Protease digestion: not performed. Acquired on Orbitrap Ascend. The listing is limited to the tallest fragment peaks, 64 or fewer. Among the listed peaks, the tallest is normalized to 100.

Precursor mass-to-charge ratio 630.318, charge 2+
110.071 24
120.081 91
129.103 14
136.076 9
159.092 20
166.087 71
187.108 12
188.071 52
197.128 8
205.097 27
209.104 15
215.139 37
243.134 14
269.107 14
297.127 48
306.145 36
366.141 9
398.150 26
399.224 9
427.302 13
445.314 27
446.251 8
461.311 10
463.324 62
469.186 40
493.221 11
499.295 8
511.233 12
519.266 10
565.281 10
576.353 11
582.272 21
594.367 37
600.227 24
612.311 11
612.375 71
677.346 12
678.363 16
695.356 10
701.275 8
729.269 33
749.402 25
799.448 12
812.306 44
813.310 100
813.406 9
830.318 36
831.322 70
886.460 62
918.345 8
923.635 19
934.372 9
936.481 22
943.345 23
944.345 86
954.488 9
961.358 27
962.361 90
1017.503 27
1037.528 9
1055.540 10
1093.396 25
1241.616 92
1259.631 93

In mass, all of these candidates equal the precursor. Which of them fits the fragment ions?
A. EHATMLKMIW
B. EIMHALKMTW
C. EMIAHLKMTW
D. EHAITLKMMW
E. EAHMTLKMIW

Answer B: EIMHALKMTW. b and y ions matched in the spectrum: 2 for A, 13 for B, 9 for C, 2 for D and 3 for E.

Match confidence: near certain
Fragment ions:
y1 205.097
y2 306.145
y4 565.281
y5 678.363
y6 749.402
y7 886.460
y8 1017.503
b2 243.134
b4 511.233
b5 582.272
b6 695.356
b8 954.488
b9 1055.540
b4-H2O 493.221
b6-H2O 677.346
b8-H2O 936.481
b9-H2O 1037.528
b9-H2O++ 519.266
a2 215.139
precursor 1259.631
H immonium 110.071
W immonium 159.092
Another precursor seems to contribute: MEHAMETMMF (2+, m/z 629.24): y1 166.087, y2 297.127, b3 398.150, b4 469.186, b5 600.227, b6 729.269, b7 830.318, b8 961.358